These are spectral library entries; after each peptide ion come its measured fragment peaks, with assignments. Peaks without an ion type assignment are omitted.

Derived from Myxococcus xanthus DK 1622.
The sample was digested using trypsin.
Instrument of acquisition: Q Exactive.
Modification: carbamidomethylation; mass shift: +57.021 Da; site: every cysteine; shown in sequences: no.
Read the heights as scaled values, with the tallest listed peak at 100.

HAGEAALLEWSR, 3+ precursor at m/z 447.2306
102.06	27	immonium E
110.07	63	immonium H
112.09	12	immonium R-NH3
158.09	18	y1-NH3
159.09	48	immonium W
175.12	94	y1
209.10	36	b2
245.13	11	y2-NH3
262.15	25	y2
395.17	12	b4
466.20	33	b5
537.24	100	b6
559.27	16	y4-H2O
577.27	98	y4
622.33	15	a7
650.33	50	b7
690.36	60	y5
803.45	13	y6
Conf.: very strong, 99%

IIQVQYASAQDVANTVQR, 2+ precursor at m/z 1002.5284
175.12	18	y1
199.18	33	a2
200.14	17	int(QV-CO)
227.18	29	b2
228.13	30	int(QV)
242.15	19	int(IQ)
286.15	2	y2-NH3
292.13	5	int(QY)
303.18	13	y2
341.22	13	int(IQV)
355.23	100	b3
356.19	20	int(QVQ)
363.17	6	int(QYA)
391.20	8	int(VQY)
402.24	15	y3
426.31	6	a4
454.31	17	b4
469.28	5	int(IQVQ)
503.30	12	y4
519.26	5	int(QVQY)
600.31	2	y5-NH3
617.34	18	y5
688.38	30	y6
745.42	7	b6
787.44	28	y7
816.46	6	b7
880.43	5	y16-H2O++
902.47	22	y8
1013.50	7	y9-NH3
1030.53	31	y9
1101.56	31	y10
1171.58	6	y11-NH3
1188.60	75	y11
1241.63	2	y12-H2O
1242.61	5	y12-NH3
1259.63	82	y12
1405.68	6	y13-NH3
1422.70	65	y13
1533.72	19	y14-NH3
1550.75	44	y14
1649.83	30	y15
1777.90	6	y16
Conf.: very strong, 99%

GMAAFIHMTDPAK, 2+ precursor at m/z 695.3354
104.05	10	immonium M
110.07	30	immonium H
120.08	29	immonium F
129.10	49	y1-H2O
130.09	21	y1-NH3
147.11	60	y1
161.07	23	a2
189.07	41	b2
218.15	17	y2
260.11	43	b3
315.20	100	y3
331.14	19	b4
478.21	11	b5
485.18	30	int(HMTD)
531.28	12	y5
662.32	16	y6
728.35	10	b7
799.38	36	y7
912.46	21	y8
1059.53	18	y9
1075.47	24	b10
Conf.: very strong, 99%

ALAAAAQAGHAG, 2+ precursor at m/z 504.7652
84.05	8	immonium Q-NH3
86.10	62	immonium L/I
101.07	7	immonium Q
110.07	22	immonium H
115.09	14	int(AA-CO)
143.08	20	int(AA)
157.13	100	a2
185.13	87	b2
195.09	6	int(GH)
209.10	5	int(HA)
214.12	15	int(AAA)
256.17	45	b3
266.13	7	y3-H2O
284.14	21	y3
285.16	10	int(AAAA)
299.21	5	a4
327.20	9	b4
337.16	5	int(AGHA)
341.16	15	y4
412.19	16	y5
523.23	7	y6-NH3
540.25	9	y6
611.29	18	y7
665.31	5	y8-NH3
682.33	21	y8
753.36	16	y9
824.40	18	y10
Conf.: very strong, 99%